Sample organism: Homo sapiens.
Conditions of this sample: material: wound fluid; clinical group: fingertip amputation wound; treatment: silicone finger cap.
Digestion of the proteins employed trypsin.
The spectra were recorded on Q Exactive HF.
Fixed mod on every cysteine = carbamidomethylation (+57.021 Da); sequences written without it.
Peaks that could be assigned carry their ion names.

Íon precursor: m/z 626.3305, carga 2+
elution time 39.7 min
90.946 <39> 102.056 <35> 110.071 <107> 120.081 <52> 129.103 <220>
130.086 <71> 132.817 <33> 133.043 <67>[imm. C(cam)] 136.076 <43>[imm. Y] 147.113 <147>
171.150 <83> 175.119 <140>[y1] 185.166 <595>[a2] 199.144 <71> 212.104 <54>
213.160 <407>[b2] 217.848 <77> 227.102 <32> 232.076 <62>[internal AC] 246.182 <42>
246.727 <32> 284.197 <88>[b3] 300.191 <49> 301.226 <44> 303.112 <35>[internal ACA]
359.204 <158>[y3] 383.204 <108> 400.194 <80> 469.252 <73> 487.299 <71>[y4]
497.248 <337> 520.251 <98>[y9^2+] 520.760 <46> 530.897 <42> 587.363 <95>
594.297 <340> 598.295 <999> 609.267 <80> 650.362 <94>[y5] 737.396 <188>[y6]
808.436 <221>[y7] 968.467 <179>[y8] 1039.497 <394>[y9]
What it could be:
- IVACASYKPSR, very high, 99%
Molecular formula: C54H90N16O16S | Share of listed intensity explained: 46% | Cleavages seen: 8 of 10 | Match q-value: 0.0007 | From protein: Complement C5 (C5, P01031) | Species: Homo sapiens | Measured neutral mass: 1250.646 Da | Order not shown by the fragments: I1-V2, P9-S10